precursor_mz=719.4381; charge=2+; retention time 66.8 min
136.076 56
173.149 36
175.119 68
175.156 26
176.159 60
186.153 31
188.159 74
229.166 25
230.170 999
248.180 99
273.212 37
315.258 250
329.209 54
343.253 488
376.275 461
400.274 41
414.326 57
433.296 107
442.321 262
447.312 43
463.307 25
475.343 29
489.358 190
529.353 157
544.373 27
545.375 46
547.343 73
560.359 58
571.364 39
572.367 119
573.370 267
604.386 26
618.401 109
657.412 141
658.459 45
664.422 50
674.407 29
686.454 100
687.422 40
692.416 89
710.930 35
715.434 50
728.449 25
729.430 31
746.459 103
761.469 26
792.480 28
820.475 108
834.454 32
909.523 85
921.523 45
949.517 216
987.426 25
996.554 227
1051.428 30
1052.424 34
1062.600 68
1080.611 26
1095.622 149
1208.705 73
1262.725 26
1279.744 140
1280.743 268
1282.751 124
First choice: [+229.1629]-LVSYQEIK[+229.1629]
Confidence in the match: 0.99
Modified residues: a TMT 6/10/11-plex tag on the N-terminus and a TMT 6/10/11-plex tag on K8 | Elemental formula: C61[13C]8H114N12[15N]2O18 | Calculated monoisotopic mass: 1436.8645 Da | Precursor mass error: -2.0 ppm | Backbone bonds with an ion: 7 of 7 | Order not fixed by the main ion series: none
Annotation: 376.275 = y1, 489.358 = y2, 618.401 = y3, 746.459 = y4, 909.523 = y5, 996.554 = y6, 1095.622 = y7, 343.253 = b1, 442.321 = b2, 529.353 = b3, 692.416 = b4, 820.475 = b5, 949.517 = b6, 1062.600 = b7, 728.449 = y4-H2O, 729.430 = y4-NH3, 674.407 = b4-H2O, 315.258 = a1, 414.326 = a2, 664.422 = a4, 792.480 = a5, 921.523 = a6, 710.930 = p-NH3++, 136.076 = imm(Y), 230.170 = intact tag

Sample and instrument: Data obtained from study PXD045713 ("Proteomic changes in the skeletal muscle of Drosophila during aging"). Taxonomy: Drosophila melanogaster. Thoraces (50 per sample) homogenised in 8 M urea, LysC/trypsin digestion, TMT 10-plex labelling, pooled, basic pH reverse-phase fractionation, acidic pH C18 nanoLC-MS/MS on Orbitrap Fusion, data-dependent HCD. Experimental condition: run type: fraction series; strain: w1118; material: thorax (skeletal muscle), male; mixed conditions: age 1 week and 8 weeks; fraction: 1. Proteins were subjected to digestion with trypsin. Spectra were recorded on Orbitrap Fusion using HCD fragmentation.